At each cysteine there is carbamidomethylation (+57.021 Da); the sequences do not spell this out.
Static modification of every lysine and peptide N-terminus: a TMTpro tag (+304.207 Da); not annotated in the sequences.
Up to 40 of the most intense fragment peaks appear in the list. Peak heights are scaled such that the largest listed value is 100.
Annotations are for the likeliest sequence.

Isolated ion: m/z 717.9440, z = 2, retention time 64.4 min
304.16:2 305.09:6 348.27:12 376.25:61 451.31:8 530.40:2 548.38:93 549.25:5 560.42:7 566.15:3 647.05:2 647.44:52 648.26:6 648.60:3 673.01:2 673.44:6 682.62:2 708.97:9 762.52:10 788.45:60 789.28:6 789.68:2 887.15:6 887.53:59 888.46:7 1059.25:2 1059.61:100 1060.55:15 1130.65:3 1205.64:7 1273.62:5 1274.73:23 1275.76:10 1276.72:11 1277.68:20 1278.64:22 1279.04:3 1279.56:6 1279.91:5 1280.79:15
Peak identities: 451.31 is y1; 548.38 is y2; 647.44 is y3; 762.52 is y4; 1059.61 is y7; 376.25 is b1; 560.42 is b3; 673.44 is b4; 788.45 is b5; 887.53 is b6; 348.27 is a1; 708.97 is prec-H2O^2; 549.25 is y2 M+1; 648.26 is y3 M+1; 789.28 is b5 M+1; 888.46 is b6 M+1; 1060.55 is y7 M+1
Plausible peptides:
  APSIDVPK (prob. 99%)
Modified residues: only the fixed ones | Precursor error: -0.3 ppm | Matched intensity: 76% | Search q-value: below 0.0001 | Observed mass: 1433.873 Da | Residues whose order the peaks leave open: P2-S3

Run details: The sample analysed here came from Streptomyces formicae. Recorded for this sample: material: whole-cell biomass; medium: SFM agar; time: 5 days growth. Proteins were subjected to digestion with trypsin. Tandem mass spectra were obtained on Orbitrap Eclipse by means of CID fragmentation. Expect fragment mass errors of up to 0.5 m/z.